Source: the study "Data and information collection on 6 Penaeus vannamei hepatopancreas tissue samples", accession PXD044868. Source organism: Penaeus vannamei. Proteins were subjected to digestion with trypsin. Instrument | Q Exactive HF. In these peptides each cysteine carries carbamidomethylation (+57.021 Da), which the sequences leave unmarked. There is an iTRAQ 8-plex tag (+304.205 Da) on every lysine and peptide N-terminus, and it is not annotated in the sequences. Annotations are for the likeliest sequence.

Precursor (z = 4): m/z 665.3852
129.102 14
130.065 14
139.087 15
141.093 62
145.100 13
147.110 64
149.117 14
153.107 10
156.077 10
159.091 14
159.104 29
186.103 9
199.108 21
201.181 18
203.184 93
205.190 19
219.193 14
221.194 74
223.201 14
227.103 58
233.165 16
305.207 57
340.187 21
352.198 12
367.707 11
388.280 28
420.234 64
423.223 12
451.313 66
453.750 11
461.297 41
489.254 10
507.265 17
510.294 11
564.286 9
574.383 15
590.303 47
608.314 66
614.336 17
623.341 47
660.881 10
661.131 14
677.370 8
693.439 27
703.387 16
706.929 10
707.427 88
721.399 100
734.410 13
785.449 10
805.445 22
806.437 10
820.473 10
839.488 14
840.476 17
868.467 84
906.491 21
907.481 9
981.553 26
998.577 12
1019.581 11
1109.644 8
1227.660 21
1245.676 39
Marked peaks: 451.313 y1 +K; 734.410 y3 +N[-17.0265]W; 367.707 y3(2+); 805.445 y4 +A; 906.491 y5 +T; 453.750 y5(2+); 1019.581 y6 +L; 510.294 y6(2+); 1245.676 y8 +PE; 623.341 y8(2+); 839.488 y9(2+) +K; 420.234 b1 +D; 507.265 b2 +S; 608.314 b3 +T; 721.399 b4 +L; 868.467 b5 +F; 981.553 b6 +I; 707.427 b7(2+) +K; 820.473 b9(2+) +PE; 1227.660 y8-H2O; 614.336 y8-H2O(2+); 489.254 b2-H2O; 590.303 b3-H2O; 703.387 b4-H2O; 840.476 a5; 660.881 precursor-H2O(4+); 661.131 precursor-NH3(4+); 199.108 internal PE-CO; 227.103 internal PE; 340.187 internal PEL; 159.091 immonium W
Sequences that fit:
  DSTLFIKPELTAN[-17.0265]WK [0.75]
Observed mass: 2657.512 Da